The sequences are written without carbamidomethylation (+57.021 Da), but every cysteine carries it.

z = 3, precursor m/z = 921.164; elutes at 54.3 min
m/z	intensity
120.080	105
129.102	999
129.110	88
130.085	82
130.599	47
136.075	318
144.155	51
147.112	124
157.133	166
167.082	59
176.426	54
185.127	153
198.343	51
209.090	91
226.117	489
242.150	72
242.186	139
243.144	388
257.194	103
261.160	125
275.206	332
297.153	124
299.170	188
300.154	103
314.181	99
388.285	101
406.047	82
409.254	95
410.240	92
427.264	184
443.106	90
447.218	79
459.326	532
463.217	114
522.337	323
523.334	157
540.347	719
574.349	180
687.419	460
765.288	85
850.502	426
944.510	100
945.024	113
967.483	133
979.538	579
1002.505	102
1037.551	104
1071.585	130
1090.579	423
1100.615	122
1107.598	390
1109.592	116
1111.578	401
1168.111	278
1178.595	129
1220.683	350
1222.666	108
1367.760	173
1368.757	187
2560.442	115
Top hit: IANKLFGEKTYQFLQEYLDAIKK via the M+1 peak (confidence 85%) or IANKLFGEKTYQ[Deamidated]FLQEYLDAIKK (confidence 5%)
Mods: none | Elemental formula: C130H202N30O36 | Intensity explained: 76% | Taxon: Homo sapiens | Precursor neutral mass: 2760.470 Da (M+1 peak) | Residues whose order the peaks leave open: I1-A2, G7-E8, K9-Q12, Y17-L18
Ion assignments (best match):
120.080: immonium F
129.102: y1-H2O
130.085: y1-NH3
136.075: immonium Y
147.112: y1
157.133: a2
185.127: b2
242.150: int. LQ
242.186: int. KL
243.144: int. NK
257.194: y2-H2O
261.160: int. LF
275.206: y2
299.170: b3
300.154: int. LDA
314.181: int. ANK
388.285: y3
409.254: b4-H2O
410.240: b4-NH3
427.264: b4
447.218: int. LFGE
459.326: y4
463.217: int. YLDA
522.337: b5-H2O
540.347: b5
574.349: y5
687.419: b6
850.502: y7
944.510: y15++
979.538: y8
1037.551: y17++
1090.579: y9-NH3
1107.598: y9
1178.595: b20-NH3++
1220.683: y10
1222.666: y20-H2O++
1367.760: y11
1368.757: y11 M+1

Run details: Biological source: Homo sapiens. Cleavage enzyme: trypsin. The peptide ions were fragmented by HCD.